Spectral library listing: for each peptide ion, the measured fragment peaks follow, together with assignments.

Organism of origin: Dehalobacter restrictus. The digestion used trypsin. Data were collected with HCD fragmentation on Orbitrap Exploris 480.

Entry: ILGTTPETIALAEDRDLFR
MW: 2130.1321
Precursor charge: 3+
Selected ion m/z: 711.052
952.9881 | 100 y17^2
823.4302 | 68 y14^2
199.1804 | 52 a2
1009.5306 | 19 y18^2
227.1756 | 17 b2
873.9529 | 16 y15^2
435.2713 | 14 y3
703.3932 | 14
175.1188 | 13 y1
943.9834 | 10 y17-H2O^2
120.0806 | 9 immonium F
924.4783 | 8 y16^2
706.3990 | 8 y5
242.1138 | 6
233.1651 | 6 LF-CO internal
1405.7792 | 6
227.1029 | 6 PE internal
1188.6013 | 6 y10-NH3
1004.4791 | 5 y8-NH3
136.0756 | 5
930.9764 | 5
328.1504 | 5 TPE internal
284.1971 | 5 b3
774.9034 | 5 y13^2
851.9394 | 4
836.3985 | 4
1066.5917 | 4
355.1976 | 4
814.9196 | 4 y14-NH3^2
549.2895 | 4
185.0921 | 4
261.1599 | 4 LF internal
1117.5656 | 4 y9-NH3
689.3743 | 3 y5-NH3
1470.7085 | 3
254.1503 | 3
814.5109 | 3
201.1234 | 3
752.9269 | 3
337.1870 | 3
603.3173 | 3 y10^2
659.8585 | 3 y11^2
199.1077 | 3 TP internal
215.1390 | 3 TI internal
1211.5898 | 3
929.5422 | 3
171.1127 | 3 LG internal
468.2816 | 3 b5-H2O
1000.5245 | 3 y18-H2O^2
772.4026 | 3
129.1021 | 3
922.4719 | 3
243.1340 | 2
310.1398 | 2 TPE-H2O internal
242.1498 | 2
933.4403 | 2 y7-NH3
147.1126 | 2
197.1283 | 2 TI-H2O internal
159.0763 | 2 GT internal
821.4260 | 2 y6
390.2025 | 2
479.2360 | 2
224.1031 | 2
110.0712 | 2
//
ID confidence: very strong, 99%

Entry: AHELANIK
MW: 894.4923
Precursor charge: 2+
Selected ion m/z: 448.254
110.0712 | 100 immonium H
209.1033 | 97 b2
129.1021 | 65 y1-H2O
147.1126 | 58 y1
412.7348 | 51 y7^2
687.4032 | 51 y6
130.0861 | 45 y1-NH3
192.0767 | 38
181.1083 | 37 a2
338.1458 | 25 b3
166.0610 | 24
558.3604 | 21 y5
636.3094 | 20 b6
136.0757 | 17
522.2667 | 15 b5
565.2732 | 14
175.1189 | 14
136.0866 | 13
260.1971 | 12 y2
428.2137 | 12 ELAN internal
374.2396 | 12 y3
445.2768 | 12 y4
421.2193 | 12
451.2296 | 12 b4
267.1092 | 9 HE internal
299.1720 | 9 LAN internal
241.1192 | 9
186.0873 | 9 AN internal
669.3936 | 9 y6-H2O
416.7370 | 8
301.1294 | 8
362.0260 | 7
120.0807 | 7
286.1509 | 7
430.7338 | 6
603.3262 | 6
207.1128 | 6
203.1026 | 6
255.1172 | 6
509.2233 | 6
200.1394 | 6
357.2132 | 5 y3-NH3
164.0816 | 5
361.0263 | 5
430.8083 | 5
290.6542 | 5
354.1550 | 5
575.3184 | 5
678.3567 | 5
410.2024 | 5
524.2700 | 5
243.1336 | 4 EL internal
591.2872 | 4
314.1717 | 4 ELA internal
372.1674 | 4
490.2384 | 4
262.1399 | 4
362.1615 | 4
541.2943 | 4
112.0866 | 4
601.2719 | 4
322.1879 | 4
686.3621 | 4
320.1353 | 4 b3-H2O
//
ID confidence: very strong, 99%

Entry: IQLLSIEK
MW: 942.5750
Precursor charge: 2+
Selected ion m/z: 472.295
129.1022 | 100 y1-H2O
120.0808 | 60
702.4398 | 55 y6
110.0713 | 44
136.0757 | 43
242.1503 | 35 b2
147.1128 | 34 y1
175.1190 | 33
131.1179 | 31
143.1178 | 30
476.2716 | 27 y4
209.1034 | 25
173.1285 | 23
201.1235 | 23
813.4722 | 23 y7-NH3
197.1286 | 23
589.3551 | 22 y5
130.0862 | 21 y1-NH3
159.1129 | 21
243.1341 | 21
157.1335 | 19
258.1453 | 18 y2-H2O
169.1336 | 17
199.1806 | 17
187.1077 | 16
276.1550 | 16 y2
701.4310 | 15
225.1238 | 15 b2-NH3
658.4114 | 14
215.1396 | 14
657.4048 | 14
296.1974 | 14 LLS-H2O internal
830.5022 | 14 y7
183.1494 | 13
389.2395 | 13 y3
517.3106 | 13
643.3668 | 13
406.7478 | 12 y7-H2O^2
416.2616 | 12
260.1973 | 12
185.1284 | 12
227.1759 | 12
171.1127 | 11
314.2072 | 11 LLS internal
185.1650 | 11
829.4382 | 11
229.1181 | 11
345.2243 | 10
200.1394 | 10
228.1345 | 9
158.0926 | 9
232.1404 | 9
213.1598 | 9
312.1371 | 8
183.1130 | 8
587.3881 | 8
633.3226 | 7
157.0971 | 7
286.1223 | 7
192.0769 | 7
215.0848 | 7
244.1656 | 7
355.2346 | 7 b3
187.0905 | 7
//
ID confidence: very strong, 99%